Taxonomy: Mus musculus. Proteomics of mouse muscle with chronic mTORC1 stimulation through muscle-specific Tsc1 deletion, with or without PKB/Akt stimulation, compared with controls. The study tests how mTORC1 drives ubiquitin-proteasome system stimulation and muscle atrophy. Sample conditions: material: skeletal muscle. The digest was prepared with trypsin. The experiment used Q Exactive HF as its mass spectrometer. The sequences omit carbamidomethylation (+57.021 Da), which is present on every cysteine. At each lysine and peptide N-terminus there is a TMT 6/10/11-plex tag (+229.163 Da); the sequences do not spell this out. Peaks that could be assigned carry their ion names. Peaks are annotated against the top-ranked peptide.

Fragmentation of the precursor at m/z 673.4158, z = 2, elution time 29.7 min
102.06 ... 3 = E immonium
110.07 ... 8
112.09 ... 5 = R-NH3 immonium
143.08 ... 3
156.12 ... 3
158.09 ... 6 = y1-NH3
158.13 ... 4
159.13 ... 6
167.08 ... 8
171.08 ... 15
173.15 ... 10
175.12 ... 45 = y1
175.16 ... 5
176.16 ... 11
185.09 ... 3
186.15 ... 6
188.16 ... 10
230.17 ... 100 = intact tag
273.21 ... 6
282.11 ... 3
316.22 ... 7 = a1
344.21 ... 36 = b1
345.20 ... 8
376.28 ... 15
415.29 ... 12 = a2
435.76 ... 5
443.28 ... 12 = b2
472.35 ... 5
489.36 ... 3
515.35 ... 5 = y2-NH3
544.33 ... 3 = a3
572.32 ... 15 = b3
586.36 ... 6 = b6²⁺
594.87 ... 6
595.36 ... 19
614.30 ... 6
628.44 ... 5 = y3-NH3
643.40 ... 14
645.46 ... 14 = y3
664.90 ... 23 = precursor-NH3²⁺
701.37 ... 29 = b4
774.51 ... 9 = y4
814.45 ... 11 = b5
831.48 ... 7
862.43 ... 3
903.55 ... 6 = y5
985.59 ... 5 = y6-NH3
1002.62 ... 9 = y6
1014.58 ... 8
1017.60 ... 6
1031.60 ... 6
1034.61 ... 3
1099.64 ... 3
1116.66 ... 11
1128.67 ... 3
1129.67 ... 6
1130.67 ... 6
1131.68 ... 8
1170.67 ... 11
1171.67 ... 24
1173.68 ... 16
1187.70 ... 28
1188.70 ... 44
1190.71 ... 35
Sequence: NVEELKR (0.99)
Mods: only the fixed ones | Chemical formula: C53[13C]8H106N14[15N]2O17 | Precursor mass error: +2.9 ppm | Intensity explained: 47% | Bond coverage: 6 of 6 | Organism: Mus musculus